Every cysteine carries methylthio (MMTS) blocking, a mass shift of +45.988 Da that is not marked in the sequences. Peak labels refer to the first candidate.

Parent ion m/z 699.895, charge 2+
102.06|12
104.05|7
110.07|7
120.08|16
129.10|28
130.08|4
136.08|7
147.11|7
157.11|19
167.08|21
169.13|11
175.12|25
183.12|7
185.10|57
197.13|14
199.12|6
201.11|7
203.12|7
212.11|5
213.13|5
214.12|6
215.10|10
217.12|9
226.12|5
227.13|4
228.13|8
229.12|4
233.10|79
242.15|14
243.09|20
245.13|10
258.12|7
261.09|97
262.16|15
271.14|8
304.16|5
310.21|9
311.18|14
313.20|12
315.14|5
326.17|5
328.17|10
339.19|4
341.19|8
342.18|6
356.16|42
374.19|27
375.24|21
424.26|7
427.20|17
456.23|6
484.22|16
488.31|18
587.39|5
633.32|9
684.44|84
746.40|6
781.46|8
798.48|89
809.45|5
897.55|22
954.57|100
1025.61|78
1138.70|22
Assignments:
y9+	954.57
b2+	261.09
y7+	798.48
y6+	684.44
a2+	233.10
y10+	1025.61
b3-H2O+	356.16
y1+	175.12
y8+	897.55
y11+	1138.70
y3+	375.24
b4-H2O+	427.20
b5-H2O+	484.22
internal PV	197.13
internal LAG	242.15
a1+	102.06
internal ML	245.13
internal PVI	310.21
internal AGV	228.13
internal GVN	271.14
y7-NH3+	781.46
internal NPVI	424.26
imm M	104.05
internal AGVN	342.18
y5+	587.39
Top candidate: EMLAGVNPVIISR, 0.99
Elemental formula: C61H107N17O18S
Theoretical neutral mass: 1397.7701 Da
Share of listed intensity explained: 65%
Backbone bonds with an ion: 9 of 12
Observed mass: 1397.775 Da

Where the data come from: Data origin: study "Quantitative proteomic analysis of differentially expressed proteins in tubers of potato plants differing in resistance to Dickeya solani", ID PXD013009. Sample from Solanum tuberosum. Recorded for this sample: material: tuber tissue. Proteins were cut into peptides with trypsin. The measurements were made on Q Exactive.